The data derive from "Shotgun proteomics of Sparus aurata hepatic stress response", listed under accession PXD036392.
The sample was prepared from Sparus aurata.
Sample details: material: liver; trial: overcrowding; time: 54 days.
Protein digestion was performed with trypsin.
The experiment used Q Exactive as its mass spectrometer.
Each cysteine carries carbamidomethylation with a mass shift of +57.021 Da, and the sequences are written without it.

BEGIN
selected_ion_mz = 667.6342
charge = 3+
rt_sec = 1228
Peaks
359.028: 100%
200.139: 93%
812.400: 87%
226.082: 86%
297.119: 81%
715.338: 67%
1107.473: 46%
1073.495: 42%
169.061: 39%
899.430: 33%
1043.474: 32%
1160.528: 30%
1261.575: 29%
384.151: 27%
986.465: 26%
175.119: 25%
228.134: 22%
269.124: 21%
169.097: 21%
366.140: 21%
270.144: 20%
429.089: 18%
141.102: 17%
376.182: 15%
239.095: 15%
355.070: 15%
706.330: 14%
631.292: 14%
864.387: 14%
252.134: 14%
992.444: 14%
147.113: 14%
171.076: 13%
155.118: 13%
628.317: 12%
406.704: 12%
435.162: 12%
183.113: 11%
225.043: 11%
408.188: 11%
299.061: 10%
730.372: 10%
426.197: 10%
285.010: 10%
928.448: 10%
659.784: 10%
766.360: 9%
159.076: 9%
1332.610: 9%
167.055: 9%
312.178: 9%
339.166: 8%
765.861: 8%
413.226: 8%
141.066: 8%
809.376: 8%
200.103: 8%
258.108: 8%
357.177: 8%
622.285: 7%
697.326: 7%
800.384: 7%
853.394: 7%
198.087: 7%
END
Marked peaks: y1 +R 175.119, y2 +H 312.178, y3 +T 413.226, y5 +SQ 628.317, y7 +PS 812.400, y7++ 406.704, y8 +S 899.430, y9 +S 986.465, y10 +S 1073.495, y11 +S 1160.528, y12 +T 1261.575, y12++ 631.292, y13 +A 1332.610, y15++ +TP 765.861, y16++ +S 809.376, b2 +AN[Ammonia-loss] 169.061, b3 +G 226.082, b4 +A 297.119, b5 +S 384.151, y12-H2O++ 622.285, y14-H2O++ 706.330, b5-H2O 366.140, a2 141.066, a3 198.087, a4 269.124, int(PA-CO) 141.102, int(AS) 159.076, int(PA) 169.097, int(TPA-H2O) 252.134, int(TPA) 270.144, int(STPA) 357.177, y15++ isotope 766.360
Possible peptides: {"AN[Ammonia-loss]GASSTPATSSSSPSSQTHR": "favoured, 75%"}
Observed mass: 1999.881 Da